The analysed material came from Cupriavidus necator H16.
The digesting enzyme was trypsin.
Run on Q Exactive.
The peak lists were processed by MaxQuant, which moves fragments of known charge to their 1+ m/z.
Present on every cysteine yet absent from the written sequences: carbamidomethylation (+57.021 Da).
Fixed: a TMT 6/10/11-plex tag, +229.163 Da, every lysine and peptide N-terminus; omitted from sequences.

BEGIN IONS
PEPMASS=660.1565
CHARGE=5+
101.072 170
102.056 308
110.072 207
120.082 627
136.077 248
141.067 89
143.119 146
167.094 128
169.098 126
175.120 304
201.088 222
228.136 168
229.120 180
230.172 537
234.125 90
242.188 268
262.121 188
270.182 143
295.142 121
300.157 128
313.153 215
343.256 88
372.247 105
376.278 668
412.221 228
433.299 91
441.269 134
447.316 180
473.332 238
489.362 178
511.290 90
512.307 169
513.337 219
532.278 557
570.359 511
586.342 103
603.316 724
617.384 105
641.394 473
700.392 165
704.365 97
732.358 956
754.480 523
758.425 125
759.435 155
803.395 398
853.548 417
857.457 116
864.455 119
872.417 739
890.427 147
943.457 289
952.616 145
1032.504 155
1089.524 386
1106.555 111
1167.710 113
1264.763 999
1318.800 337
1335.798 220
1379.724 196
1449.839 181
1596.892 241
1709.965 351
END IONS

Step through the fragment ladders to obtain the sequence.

The 5+ precursor at m/z 660.1565 corresponds to a neutral mass of 3295.746 Da.

In the y series, reading runs from the C-terminus and begins at water plus a proton (19.018):
y1 376.278: +357.260 = K(+229.16)
y2 513.337: +137.059 = H
y3 570.359: +57.022 = G
y4 641.394: +71.035 = A
y5 754.480: +113.086 = L/I
y6 853.548: +99.068 = V
y7 952.616: +99.068 = V
y9 1167.710: +215.094 = a gap, perhaps N + T, or Q + S
y10 1264.763: +97.053 = P
y11 1335.798: +71.035 = A
y12 1449.839: +114.041 = N
MH+ - last y ion: 1846.91 = a gap that this step does not resolve

b ions in order from the N-terminus, measured from a proton (1.007):
b2 372.247: +371.240 = a gap consistent with A + A, after taking off the terminal +229.16
b3 532.278: +160.031 = C(+57.02)
b4 603.316: +71.038 = A
b5 732.358: +129.042 = E
b6 803.395: +71.037 = A
b7 890.427: +87.032 = S
b9 1032.504: +142.077 = a gap consistent with A + A
b10 1089.524: +57.020 = G

From b 1089.524, y 1449.839 and the neutral mass: 758.40 = a gap that this step does not resolve

The steps fix [371.240 Da]CAEAS[142.077 Da]G[758.40 Da]NAP[215.094 Da]VVLAGHK, where a mass stands for residues that they leave open. Mass does not tell L from I, so L stands for either.

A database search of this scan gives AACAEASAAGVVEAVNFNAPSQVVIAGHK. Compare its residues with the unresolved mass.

371.240 Da is (tmt)-AA, whose residues add up to 371.237.
142.077 Da is AA, whose residues add up to 142.074.
758.40 Da is VVEAVNF, whose residues add up to 758.396.
215.094 Da is SQ, whose residues add up to 215.091.
The peptide's calculated mass is 3295.739 Da.

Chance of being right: 0.99
Fragment assignments:
ion	m/z
y1	376.28
y2	513.34
y3	570.36
y4	641.39
y5	754.48
y6	853.55
y7	952.62
y9	1167.71
y10	1264.76
y11	1335.80
y12	1449.84
b2	372.25
b3	532.28
b4	603.32
b5	732.36
b6	803.40
b7	890.43
b9	1032.50
b10	1089.52
b7-H2O	872.42
b8-H2O	943.46
a5	704.37
internal AP	169.10
internal AE	201.09
internal QV	228.14
internal VE	229.12
internal NF-CO	234.13
internal NF	262.12
internal PSQ-H2O	295.14
internal VEA	300.16
internal PSQ	313.15
internal PSQV	412.22
internal PSQVV	511.29
immonium Q	101.07
immonium E	102.06
immonium H	110.07
immonium F	120.08
tag ion	230.17